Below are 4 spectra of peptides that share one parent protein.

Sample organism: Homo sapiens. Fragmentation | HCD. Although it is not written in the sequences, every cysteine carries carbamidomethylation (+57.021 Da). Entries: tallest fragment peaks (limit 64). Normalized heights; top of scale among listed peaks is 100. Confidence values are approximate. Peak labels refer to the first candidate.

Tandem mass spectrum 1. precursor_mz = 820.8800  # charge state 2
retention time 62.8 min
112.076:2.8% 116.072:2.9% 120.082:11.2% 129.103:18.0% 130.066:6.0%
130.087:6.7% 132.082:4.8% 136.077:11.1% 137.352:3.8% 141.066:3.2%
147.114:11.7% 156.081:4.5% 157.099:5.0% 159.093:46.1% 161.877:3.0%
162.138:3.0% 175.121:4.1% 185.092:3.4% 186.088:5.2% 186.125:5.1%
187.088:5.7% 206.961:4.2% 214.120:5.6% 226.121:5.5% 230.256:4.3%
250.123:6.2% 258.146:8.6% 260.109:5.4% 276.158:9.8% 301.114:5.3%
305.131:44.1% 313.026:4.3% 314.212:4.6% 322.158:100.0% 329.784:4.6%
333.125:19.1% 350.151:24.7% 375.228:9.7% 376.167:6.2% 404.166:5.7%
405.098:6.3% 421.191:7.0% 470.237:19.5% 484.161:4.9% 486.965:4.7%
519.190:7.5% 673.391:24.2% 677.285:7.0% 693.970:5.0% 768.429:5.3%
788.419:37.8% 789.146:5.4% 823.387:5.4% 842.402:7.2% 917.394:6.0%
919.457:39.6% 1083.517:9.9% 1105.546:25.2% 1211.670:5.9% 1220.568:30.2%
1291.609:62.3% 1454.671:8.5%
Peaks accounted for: y1 +K 147.114, y2 +E 276.158, y3 +V 375.228, y6 +GQL 673.391, y7 +D 788.419, y8 +M 919.457, y9 +W 1105.546, y10 +D 1220.568, y11 +A 1291.609, y12 +Y 1454.671, b2 +WY 350.151, b3 +A 421.191, y1-H2O 129.103, y1-NH3 130.087, y2-H2O 258.146, a2 322.158, int(GQ) 186.088, int(DGQ) 301.114, imm. Y 136.077, imm. W 159.093
Top hit: WYADWMDGQLVEK
Reliability: confident

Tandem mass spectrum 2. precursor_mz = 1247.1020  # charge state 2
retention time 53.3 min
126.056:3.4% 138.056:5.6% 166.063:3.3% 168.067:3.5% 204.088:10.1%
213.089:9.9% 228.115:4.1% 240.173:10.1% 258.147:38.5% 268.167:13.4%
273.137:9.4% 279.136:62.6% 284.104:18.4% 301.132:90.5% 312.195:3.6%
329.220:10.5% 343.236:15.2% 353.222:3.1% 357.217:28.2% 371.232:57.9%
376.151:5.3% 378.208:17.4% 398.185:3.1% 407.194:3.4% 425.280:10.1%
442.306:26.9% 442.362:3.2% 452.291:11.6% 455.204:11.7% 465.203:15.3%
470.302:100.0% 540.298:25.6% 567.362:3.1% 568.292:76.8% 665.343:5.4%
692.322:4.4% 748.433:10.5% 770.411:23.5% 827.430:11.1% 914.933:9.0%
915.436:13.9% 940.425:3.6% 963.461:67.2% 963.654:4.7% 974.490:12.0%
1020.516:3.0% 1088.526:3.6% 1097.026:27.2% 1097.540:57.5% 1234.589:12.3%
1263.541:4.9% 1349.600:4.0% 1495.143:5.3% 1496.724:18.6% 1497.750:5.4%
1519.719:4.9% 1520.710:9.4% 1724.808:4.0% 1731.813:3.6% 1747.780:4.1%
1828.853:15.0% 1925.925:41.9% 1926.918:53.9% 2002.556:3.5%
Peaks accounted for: y7 770.411, y8 +G 827.430, y11 +MEF 1234.589, y12 +D 1349.600, y14 +VA 1519.719, y16 +PD 1731.813, y17 +P 1828.853, y17 2+ 914.933, y18 +P 1925.925, y18 2+ 963.461, y21 2+ +PGL 1097.026, b2 +YH 301.132, b3 +P 398.185, b4 +G 455.204, b5 +L 568.292, b6 +P 665.343, b9 +PPD 974.490, y21-NH3 2+ 1088.526, a2 273.137, a5 540.298, int(PGL) 268.167, int(PPPD) 407.194, y17 2+ isotope 915.436, y18 isotope 1926.918
Top hit: YHPGLPPPDVADMEFGPPTVNDK
Reliability: confident

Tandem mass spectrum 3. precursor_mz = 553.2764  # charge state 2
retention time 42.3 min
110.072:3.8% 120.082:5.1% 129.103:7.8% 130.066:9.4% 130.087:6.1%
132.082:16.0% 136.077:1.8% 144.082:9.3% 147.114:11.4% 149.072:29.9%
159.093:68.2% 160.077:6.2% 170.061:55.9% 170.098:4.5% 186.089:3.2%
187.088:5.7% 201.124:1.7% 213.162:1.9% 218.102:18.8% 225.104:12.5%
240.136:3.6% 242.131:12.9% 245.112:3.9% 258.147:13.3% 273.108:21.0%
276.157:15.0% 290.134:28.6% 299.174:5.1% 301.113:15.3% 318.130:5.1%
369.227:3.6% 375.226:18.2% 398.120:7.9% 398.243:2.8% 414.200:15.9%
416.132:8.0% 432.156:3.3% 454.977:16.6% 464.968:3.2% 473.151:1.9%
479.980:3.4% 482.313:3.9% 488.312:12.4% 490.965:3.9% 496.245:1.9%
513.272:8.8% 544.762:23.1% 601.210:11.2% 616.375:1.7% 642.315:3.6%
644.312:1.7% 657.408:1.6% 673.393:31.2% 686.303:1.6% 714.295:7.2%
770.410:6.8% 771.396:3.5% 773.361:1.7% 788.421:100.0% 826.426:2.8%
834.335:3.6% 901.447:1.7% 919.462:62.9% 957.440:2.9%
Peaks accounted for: y1 +K 147.114, y2 +E 276.157, y3 +V 375.226, y4 +L 488.312, y5 +Q 616.375, y6 +G 673.393, y7 +D 788.421, y8 +M 919.462, b2 +WM 318.130, y1-H2O 129.103, y1-NH3 130.087, y2-H2O 258.147, y7-H2O 770.410, y7-NH3 771.396, y8-H2O 901.447, b5-NH3 601.210, b6-NH3 714.295, a2 290.134, precursor-NH3 2+ 544.762, int(GQ) 186.089, int(LV) 213.162, int(GQL) 299.174, int(GQLV) 398.243, int(DGQL) 414.200, int(MDGQ) 432.156, imm. W 159.093
Top hit: WMDGQLVEK
Reliability: confident

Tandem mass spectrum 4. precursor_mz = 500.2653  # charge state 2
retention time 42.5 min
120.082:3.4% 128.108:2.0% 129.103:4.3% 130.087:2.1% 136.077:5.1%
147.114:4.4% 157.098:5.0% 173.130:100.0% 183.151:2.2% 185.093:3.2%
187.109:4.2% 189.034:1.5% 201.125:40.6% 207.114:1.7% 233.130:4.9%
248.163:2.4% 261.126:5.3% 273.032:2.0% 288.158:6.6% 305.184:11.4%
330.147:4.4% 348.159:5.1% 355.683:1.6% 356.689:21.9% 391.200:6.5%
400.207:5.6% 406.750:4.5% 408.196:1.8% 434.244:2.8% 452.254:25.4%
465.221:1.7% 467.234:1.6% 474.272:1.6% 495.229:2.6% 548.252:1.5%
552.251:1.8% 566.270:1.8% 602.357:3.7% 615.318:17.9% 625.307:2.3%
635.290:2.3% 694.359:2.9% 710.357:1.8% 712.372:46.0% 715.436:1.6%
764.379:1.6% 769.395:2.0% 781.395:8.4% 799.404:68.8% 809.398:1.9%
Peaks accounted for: y1 +K 147.114, y2 +T 248.163, y3 +G 305.184, y4 +F 452.254, y5 +Y 615.318, y6 +P 712.372, y6 2+ 356.689, y7 +S 799.404, y7 2+ 400.207, b2 +SL 201.125, b3 +S 288.158, y1-H2O 129.103, y1-NH3 130.087, y4-H2O 434.244, y6-H2O 694.359, y7-H2O 781.395, y7-H2O 2+ 391.200, a2 173.130, int(SP-CO) 157.098, int(SP) 185.093, int(PY-CO) 233.130, int(PY) 261.126, int(SPY-H2O) 330.147, int(SPY) 348.159, int(PYF) 408.196, int(PYFG) 465.221, int(SPYF) 495.229, int(PYFGT) 566.270, imm. F 120.082, imm. Y 136.077
Top hit: SLSPYFGTK
Reliability: confident

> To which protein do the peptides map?
Multiple inositol polyphosphate phosphatase 1 (MINPP1, Q9UNW1).

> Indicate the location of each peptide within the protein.
SLSPYFGTK (42-50), WYADWMDGQLVEK (137-149), WMDGQLVEK (141-149), YHPGLPPPDVADMEFGPPTVNDK (202-224).

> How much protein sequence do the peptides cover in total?
Of the 487 residues in the protein, the peptides cover 45, or 9%.